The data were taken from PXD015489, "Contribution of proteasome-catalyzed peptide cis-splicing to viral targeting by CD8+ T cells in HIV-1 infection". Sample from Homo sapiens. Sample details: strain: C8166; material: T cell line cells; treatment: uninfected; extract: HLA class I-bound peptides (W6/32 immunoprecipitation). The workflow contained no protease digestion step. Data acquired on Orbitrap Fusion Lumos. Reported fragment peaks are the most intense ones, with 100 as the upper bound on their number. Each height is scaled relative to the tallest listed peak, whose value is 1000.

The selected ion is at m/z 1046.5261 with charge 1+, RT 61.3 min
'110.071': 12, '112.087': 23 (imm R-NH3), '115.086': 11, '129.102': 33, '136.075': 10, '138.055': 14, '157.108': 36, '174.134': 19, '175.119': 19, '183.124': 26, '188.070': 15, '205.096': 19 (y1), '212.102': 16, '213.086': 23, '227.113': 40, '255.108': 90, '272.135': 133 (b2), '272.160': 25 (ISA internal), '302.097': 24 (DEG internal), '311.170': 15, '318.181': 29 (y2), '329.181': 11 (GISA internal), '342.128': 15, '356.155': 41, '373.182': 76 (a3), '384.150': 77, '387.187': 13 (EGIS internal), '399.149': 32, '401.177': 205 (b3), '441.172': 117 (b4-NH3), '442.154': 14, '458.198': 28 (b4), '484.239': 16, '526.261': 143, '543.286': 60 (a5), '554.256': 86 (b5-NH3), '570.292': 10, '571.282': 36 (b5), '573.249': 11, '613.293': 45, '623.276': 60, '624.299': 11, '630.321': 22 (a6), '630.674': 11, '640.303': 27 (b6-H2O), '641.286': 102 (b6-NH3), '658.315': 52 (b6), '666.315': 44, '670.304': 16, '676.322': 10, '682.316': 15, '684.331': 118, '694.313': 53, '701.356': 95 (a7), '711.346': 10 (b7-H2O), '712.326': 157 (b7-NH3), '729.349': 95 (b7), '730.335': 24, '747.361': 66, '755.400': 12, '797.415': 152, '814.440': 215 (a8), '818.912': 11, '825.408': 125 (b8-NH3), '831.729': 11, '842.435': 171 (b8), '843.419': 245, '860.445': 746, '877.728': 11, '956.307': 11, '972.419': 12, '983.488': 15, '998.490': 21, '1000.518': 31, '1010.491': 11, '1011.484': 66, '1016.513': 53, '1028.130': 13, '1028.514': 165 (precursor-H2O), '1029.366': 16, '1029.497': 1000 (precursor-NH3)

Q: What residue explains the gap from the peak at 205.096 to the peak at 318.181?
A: Gap: 113.085 | Match: leucine or isoleucine (L/I) | Residue mass: 113.084

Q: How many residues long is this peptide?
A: Its length is 9 residues.

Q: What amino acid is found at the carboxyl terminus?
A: Tryptophan, W.

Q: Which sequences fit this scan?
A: RDEGISALW, 99%

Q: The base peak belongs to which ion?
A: The m/z 1029.497 peak is precursor-NH3, meaning the whole peptide after loss of ammonia.

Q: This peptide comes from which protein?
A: Peroxisomal membrane protein PMP34 (SLC25A17, O43808), residues 158 to 166.

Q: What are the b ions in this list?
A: b2, b3, b4, b5, b6, b7 and b8.